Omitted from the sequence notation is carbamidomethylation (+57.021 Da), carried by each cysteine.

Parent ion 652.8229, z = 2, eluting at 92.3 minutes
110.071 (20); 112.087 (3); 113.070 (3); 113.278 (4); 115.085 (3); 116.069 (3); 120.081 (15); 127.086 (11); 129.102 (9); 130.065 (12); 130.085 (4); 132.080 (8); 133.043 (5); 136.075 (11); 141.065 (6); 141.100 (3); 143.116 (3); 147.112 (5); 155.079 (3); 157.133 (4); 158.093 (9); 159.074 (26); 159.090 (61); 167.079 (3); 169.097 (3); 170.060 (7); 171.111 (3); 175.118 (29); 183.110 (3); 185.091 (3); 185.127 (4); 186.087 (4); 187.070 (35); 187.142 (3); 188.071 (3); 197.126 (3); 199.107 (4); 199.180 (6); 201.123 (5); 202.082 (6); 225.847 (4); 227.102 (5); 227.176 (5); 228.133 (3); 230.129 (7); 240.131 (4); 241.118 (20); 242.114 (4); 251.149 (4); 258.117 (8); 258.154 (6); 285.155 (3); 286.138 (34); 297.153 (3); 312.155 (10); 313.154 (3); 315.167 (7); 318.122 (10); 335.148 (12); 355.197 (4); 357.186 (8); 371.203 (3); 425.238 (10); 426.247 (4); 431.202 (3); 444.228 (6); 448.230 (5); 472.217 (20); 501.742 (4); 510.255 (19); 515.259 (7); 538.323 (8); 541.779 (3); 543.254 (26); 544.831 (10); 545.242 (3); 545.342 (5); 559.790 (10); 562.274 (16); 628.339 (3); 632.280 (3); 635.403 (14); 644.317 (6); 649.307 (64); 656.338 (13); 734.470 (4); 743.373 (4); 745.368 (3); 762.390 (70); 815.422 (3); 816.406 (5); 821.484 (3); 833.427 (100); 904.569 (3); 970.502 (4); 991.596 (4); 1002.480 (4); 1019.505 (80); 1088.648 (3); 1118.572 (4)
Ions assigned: [(833.427, "y7"), (1019.505, "y8"), (762.390, "y6"), (649.307, "y5"), (159.090, "W immonium"), (187.070, "b2"), (286.138, "b3"), (175.118, "y1"), (159.074, "a2"), (543.254, "b5"), (472.217, "b4"), (510.255, "y8(2+)"), (562.274, "y4"), (656.338, "b6"), (335.148, "y2"), (559.790, "y9(2+)"), (318.122, "y2-NH3"), (158.093, "y1-NH3"), (315.167, "internal LSN"), (515.259, "a5"), (202.082, "internal SN"), (448.230, "y3"), (201.123, "internal LS"), (133.043, "C(cam) immonium"), (816.406, "y7-NH3"), (185.127, "internal AL"), (743.373, "b7"), (157.133, "internal AL-CO"), (1002.480, "y8-NH3"), (1118.572, "y9"), (970.502, "b9"), (501.742, "y8-NH3(2+)"), (545.242, "y4-NH3"), (112.087, "R-NH3 immonium"), (228.133, "internal NL"), (183.110, "internal LS-H2O"), (143.116, "internal AV-CO"), (745.368, "y6-NH3"), (815.422, "y7-H2O"), (431.202, "y3-NH3"), (171.111, "internal AV"), (632.280, "y5-NH3"), (297.153, "internal LSN-H2O"), (628.339, "a6")]
Possible identities:
#1 N(deam)AVWALSNLCR (0.99)
Formula: C56H89N17O17S
Theoretical neutral mass: 1303.6343 Da
Mass error: -2.3 ppm
Bond coverage: 9 of 10
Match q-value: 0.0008
Order not fixed by the main ion series: N1-A2

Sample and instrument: This one is from Homo sapiens. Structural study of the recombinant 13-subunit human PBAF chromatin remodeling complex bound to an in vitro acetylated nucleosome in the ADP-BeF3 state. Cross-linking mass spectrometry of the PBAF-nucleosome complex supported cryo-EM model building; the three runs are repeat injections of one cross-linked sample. Sample details: strain: Expi293F; material: purified recombinant PBAF complex bound to acetylated nucleosome; treatment: DSS cross-linking with ADP-BeF3. Protease used: trypsin. Setup: Q Exactive, HCD.